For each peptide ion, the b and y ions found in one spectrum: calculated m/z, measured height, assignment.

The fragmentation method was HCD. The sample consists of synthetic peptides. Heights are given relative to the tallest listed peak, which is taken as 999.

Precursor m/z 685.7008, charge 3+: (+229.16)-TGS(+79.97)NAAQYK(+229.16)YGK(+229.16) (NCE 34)
• moz:1244.740, intensity:100, assignment:y6
• moz:1116.682, intensity:140, assignment:y5
• moz:953.618, intensity:180, assignment:y4
• moz:811.355, intensity:120, assignment:b6
• moz:750.932, intensity:719, assignment:y9(2+)
• moz:740.318, intensity:150, assignment:b5
• moz:730.371, intensity:160, assignment:b9(2+)
• moz:693.911, intensity:320, assignment:y8(2+)
• moz:622.874, intensity:460, assignment:y6(2+)
• moz:596.361, intensity:999, assignment:y3
• moz:558.845, intensity:769, assignment:y5(2+)
• moz:477.313, intensity:330, assignment:y4(2+)
• moz:433.297, intensity:749, assignment:y2
• moz:388.239, intensity:270, assignment:b2
• moz:376.276, intensity:360, assignment:y1
• moz:331.218, intensity:460, assignment:b1

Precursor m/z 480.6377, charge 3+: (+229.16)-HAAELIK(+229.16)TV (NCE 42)
• moz:864.514, intensity:20, assignment:b6
• moz:802.560, intensity:30, assignment:y5
• moz:751.430, intensity:190, assignment:b5
• moz:689.476, intensity:150, assignment:y4
• moz:638.346, intensity:999, assignment:b4
• moz:576.392, intensity:559, assignment:y3
• moz:509.303, intensity:519, assignment:b3
• moz:438.266, intensity:679, assignment:b2
• moz:376.219, intensity:60, assignment:b5(2+)
• moz:367.229, intensity:999, assignment:b1
• moz:319.677, intensity:410, assignment:b4(2+)
• moz:255.155, intensity:320, assignment:b3(2+)
• moz:219.637, intensity:430, assignment:b2(2+)
• moz:219.134, intensity:180, assignment:y2
• moz:184.118, intensity:150, assignment:b1(2+)
• moz:118.086, intensity:40, assignment:y1
• moz:110.071, intensity:20, assignment:H immonium

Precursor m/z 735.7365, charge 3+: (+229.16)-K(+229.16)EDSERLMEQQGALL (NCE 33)
• moz:1374.705, intensity:21, assignment:y12
• moz:1047.572, intensity:21, assignment:b5
• moz:1037.554, intensity:167, assignment:b14(2+)
• moz:981.012, intensity:999, assignment:b13(2+)
• moz:945.493, intensity:666, assignment:b12(2+)
• moz:916.982, intensity:208, assignment:b11(2+)
• moz:852.953, intensity:250, assignment:b10(2+)
• moz:831.498, intensity:83, assignment:b3
• moz:788.924, intensity:187, assignment:b9(2+)
• moz:724.403, intensity:62, assignment:b8(2+)
• moz:658.882, intensity:21, assignment:b7(2+)
• moz:587.428, intensity:42, assignment:b1
• moz:524.290, intensity:21, assignment:b5(2+)
• moz:416.252, intensity:375, assignment:b3(2+)
• moz:358.739, intensity:42, assignment:b2(2+)
• moz:294.218, intensity:42, assignment:b1(2+)
• moz:245.186, intensity:437, assignment:y2
• moz:132.102, intensity:146, assignment:y1

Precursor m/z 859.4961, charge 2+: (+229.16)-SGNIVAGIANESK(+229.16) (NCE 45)
• moz:1018.573, intensity:20, assignment:y8
• moz:947.536, intensity:20, assignment:y7
• moz:941.562, intensity:20, assignment:b8
• moz:828.478, intensity:130, assignment:b7
• moz:777.430, intensity:50, assignment:y5
• moz:771.456, intensity:100, assignment:b6
• moz:706.393, intensity:40, assignment:y4
• moz:700.419, intensity:200, assignment:b5
• moz:601.351, intensity:390, assignment:b4
• moz:592.350, intensity:50, assignment:y3
• moz:488.267, intensity:999, assignment:b3
• moz:463.308, intensity:180, assignment:y2
• moz:376.276, intensity:150, assignment:y1
• moz:374.224, intensity:200, assignment:b2
• moz:317.202, intensity:180, assignment:b1

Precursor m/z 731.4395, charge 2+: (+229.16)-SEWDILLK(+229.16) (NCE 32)
• moz:1145.677, intensity:71, assignment:y7
• moz:1086.603, intensity:250, assignment:b7
• moz:1016.634, intensity:214, assignment:y6
• moz:973.519, intensity:392, assignment:b6
• moz:860.435, intensity:357, assignment:b5
• moz:830.555, intensity:178, assignment:y5
• moz:747.351, intensity:999, assignment:b4
• moz:715.528, intensity:642, assignment:y4
• moz:632.324, intensity:143, assignment:b3
• moz:602.444, intensity:321, assignment:y3
• moz:489.360, intensity:357, assignment:y2
• moz:446.245, intensity:428, assignment:b2
• moz:376.276, intensity:571, assignment:y1
• moz:317.202, intensity:178, assignment:b1

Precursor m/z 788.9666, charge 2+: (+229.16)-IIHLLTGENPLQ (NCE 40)
• moz:1106.677, intensity:20, assignment:b8
• moz:977.635, intensity:20, assignment:b7
• moz:920.613, intensity:20, assignment:b6
• moz:819.565, intensity:160, assignment:b5
• moz:706.481, intensity:440, assignment:b4
• moz:610.864, intensity:40, assignment:b9(2+)
• moz:593.397, intensity:999, assignment:b3
• moz:553.842, intensity:70, assignment:b8(2+)
• moz:489.321, intensity:90, assignment:b7(2+)
• moz:460.810, intensity:50, assignment:b6(2+)
• moz:456.338, intensity:679, assignment:b2
• moz:357.213, intensity:160, assignment:y3
• moz:343.254, intensity:539, assignment:b1
• moz:260.160, intensity:200, assignment:y2
• moz:147.076, intensity:420, assignment:y1

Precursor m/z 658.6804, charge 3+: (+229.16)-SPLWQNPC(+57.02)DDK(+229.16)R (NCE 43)
• moz:1447.695, intensity:20, assignment:y9
• moz:1261.616, intensity:20, assignment:y8
• moz:1133.557, intensity:60, assignment:y7
• moz:1019.514, intensity:130, assignment:y6
• moz:955.520, intensity:60, assignment:b6
• moz:922.461, intensity:30, assignment:y5
• moz:841.477, intensity:100, assignment:b5
• moz:829.420, intensity:50, assignment:y11(2+)
• moz:762.431, intensity:30, assignment:y4
• moz:724.351, intensity:60, assignment:y9(2+)
• moz:713.418, intensity:230, assignment:b4
• moz:647.404, intensity:160, assignment:y3
• moz:631.311, intensity:30, assignment:y8(2+)
• moz:567.282, intensity:30, assignment:y7(2+)
• moz:532.377, intensity:559, assignment:y2
• moz:527.339, intensity:939, assignment:b3
• moz:510.261, intensity:180, assignment:y6(2+)
• moz:461.734, intensity:10, assignment:y5(2+)
• moz:414.255, intensity:120, assignment:b2
• moz:381.719, intensity:20, assignment:y4(2+)
• moz:324.206, intensity:290, assignment:y3(2+)
• moz:317.202, intensity:999, assignment:b1
• moz:266.692, intensity:969, assignment:y2(2+)
• moz:175.119, intensity:500, assignment:y1

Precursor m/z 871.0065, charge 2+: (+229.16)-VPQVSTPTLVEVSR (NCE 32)
• moz:1412.774, intensity:170, assignment:y13
• moz:1187.663, intensity:30, assignment:y11
• moz:1088.595, intensity:60, assignment:y10
• moz:1001.563, intensity:20, assignment:y9
• moz:900.515, intensity:70, assignment:y8
• moz:841.498, intensity:40, assignment:b6
• moz:740.450, intensity:20, assignment:b5
• moz:706.891, intensity:80, assignment:y13(2+)
• moz:653.418, intensity:40, assignment:b4
• moz:554.350, intensity:30, assignment:b3
• moz:490.262, intensity:20, assignment:y4
• moz:426.291, intensity:10, assignment:b2
• moz:361.219, intensity:50, assignment:y3
• moz:329.239, intensity:999, assignment:b1
• moz:262.151, intensity:10, assignment:y2
• moz:175.119, intensity:40, assignment:y1

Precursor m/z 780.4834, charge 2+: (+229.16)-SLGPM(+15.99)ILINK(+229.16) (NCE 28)
• moz:1243.765, intensity:60, assignment:y9
• moz:1184.691, intensity:50, assignment:b9
• moz:1130.681, intensity:190, assignment:y8
• moz:1073.659, intensity:140, assignment:y7
• moz:1070.648, intensity:140, assignment:b8
• moz:957.564, intensity:130, assignment:b7
• moz:844.480, intensity:160, assignment:b6
• moz:829.571, intensity:170, assignment:y5
• moz:731.396, intensity:110, assignment:b5
• moz:716.487, intensity:500, assignment:y4
• moz:622.386, intensity:90, assignment:y9(2+)
• moz:603.403, intensity:490, assignment:y3
• moz:537.333, intensity:110, assignment:y7(2+)
• moz:490.319, intensity:749, assignment:y2
• moz:487.308, intensity:739, assignment:b3
• moz:430.286, intensity:999, assignment:b2
• moz:376.276, intensity:410, assignment:y1
• moz:317.202, intensity:689, assignment:b1